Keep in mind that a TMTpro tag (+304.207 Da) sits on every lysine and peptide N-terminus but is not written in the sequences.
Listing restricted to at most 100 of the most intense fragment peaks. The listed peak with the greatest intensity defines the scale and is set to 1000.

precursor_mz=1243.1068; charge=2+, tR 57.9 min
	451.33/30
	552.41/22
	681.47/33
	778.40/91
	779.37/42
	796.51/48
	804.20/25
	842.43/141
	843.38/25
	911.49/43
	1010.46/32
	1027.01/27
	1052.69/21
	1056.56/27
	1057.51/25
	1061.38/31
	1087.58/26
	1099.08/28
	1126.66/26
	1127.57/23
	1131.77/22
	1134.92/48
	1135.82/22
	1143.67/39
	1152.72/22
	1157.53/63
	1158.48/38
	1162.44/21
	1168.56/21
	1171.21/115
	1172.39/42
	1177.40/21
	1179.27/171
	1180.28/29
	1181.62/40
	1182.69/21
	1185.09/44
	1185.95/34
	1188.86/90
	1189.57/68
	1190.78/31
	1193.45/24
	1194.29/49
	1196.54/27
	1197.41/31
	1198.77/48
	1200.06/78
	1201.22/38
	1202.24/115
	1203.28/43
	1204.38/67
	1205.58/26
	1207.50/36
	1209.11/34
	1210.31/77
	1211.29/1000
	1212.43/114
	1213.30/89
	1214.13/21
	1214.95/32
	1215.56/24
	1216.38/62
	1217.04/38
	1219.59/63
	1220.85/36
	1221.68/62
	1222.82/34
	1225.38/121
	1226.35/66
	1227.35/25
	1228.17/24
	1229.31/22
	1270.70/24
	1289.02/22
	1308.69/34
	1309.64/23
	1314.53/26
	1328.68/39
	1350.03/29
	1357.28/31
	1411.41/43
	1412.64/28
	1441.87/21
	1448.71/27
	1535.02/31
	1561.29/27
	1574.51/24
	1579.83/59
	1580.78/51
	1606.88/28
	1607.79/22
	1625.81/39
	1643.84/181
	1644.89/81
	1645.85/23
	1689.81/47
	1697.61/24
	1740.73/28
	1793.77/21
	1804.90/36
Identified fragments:
451.33: y1
552.41: y2
681.47: y3
778.40: y4-H2O
796.51: y4
842.43: b4
843.38: b4 iso1
1010.46: y6
1157.53: y7
1158.48: y7 iso1
1215.56: b7
1270.70: y8
1328.68: b8
1625.81: y11-H2O
1643.84: y11
1644.89: y11 iso1
1689.81: b11
1804.90: b12
Proposed peptides:
* FM(+15.99)QDPM(+15.99)EIFVDDETK - very likely
Monoisotopic mass: 2484.2050 Da
Precursor mass error: -2.4 ppm
Matched intensity: 19%
Bond coverage: 8 of 14
Precursor neutral mass: 2484.199 Da

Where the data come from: The analysed material came from Homo sapiens. Recorded for this sample: strain: HEK293T; material: cultured cells; extract: AHA-labelled newly synthesized proteins, streptavidin enrichment. Protease used: trypsin. Instrument used: Orbitrap Fusion Lumos. Fragmentation used: CID. MS2 resolution: low (0.5 m/z tolerance).